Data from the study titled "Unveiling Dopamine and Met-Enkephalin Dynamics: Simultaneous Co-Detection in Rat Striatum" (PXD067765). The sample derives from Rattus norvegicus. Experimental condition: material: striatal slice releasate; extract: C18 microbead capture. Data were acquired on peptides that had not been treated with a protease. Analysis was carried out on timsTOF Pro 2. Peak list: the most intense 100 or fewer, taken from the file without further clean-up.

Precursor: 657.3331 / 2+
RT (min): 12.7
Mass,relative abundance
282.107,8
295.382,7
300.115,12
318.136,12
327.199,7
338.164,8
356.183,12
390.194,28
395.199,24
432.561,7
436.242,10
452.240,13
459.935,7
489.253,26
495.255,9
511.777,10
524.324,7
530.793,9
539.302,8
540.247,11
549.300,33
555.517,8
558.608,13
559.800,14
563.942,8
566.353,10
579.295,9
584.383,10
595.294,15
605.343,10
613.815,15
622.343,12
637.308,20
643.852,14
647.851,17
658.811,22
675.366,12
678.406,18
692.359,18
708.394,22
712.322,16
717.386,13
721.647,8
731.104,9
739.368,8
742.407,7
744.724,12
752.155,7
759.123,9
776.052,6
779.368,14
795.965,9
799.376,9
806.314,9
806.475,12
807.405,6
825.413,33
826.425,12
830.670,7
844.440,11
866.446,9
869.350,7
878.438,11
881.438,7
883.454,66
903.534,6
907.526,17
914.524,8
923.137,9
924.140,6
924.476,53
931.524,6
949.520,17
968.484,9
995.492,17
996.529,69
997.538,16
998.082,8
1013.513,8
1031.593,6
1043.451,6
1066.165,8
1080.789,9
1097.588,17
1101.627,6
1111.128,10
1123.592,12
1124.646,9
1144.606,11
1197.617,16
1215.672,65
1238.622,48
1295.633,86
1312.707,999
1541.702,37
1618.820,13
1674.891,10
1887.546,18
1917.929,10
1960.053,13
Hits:
* SETLGSHLVAKDG | 0.99
Mods: none | Formula: C55H92N16O21 | Precursor mass error: -8.1 ppm | Share of listed intensity explained: 21% | Bond coverage: 10 of 12 | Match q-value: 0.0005 | Protein: Reticulon-3 (Rtn3, Q6RJR6) | Taxon: Rattus norvegicus | Measured neutral mass: 1312.652 Da
Peaks accounted for: 300.115 -> b3-H2O, 318.136 -> b3, 390.194 -> y4, 395.199 -> int. LGSH, 489.253 -> y5, 549.300 -> y11++, 613.815 -> y12++, 712.322 -> b7, 807.405 -> b8-H2O, 825.413 -> b8, 826.425 -> b8 isotope, 866.446 -> y9-NH3, 883.454 -> y9, 924.476 -> b9, 995.492 -> b10, 996.529 -> y10, 997.538 -> y10 isotope, 1097.588 -> y11, 1123.592 -> b11, 1238.622 -> b12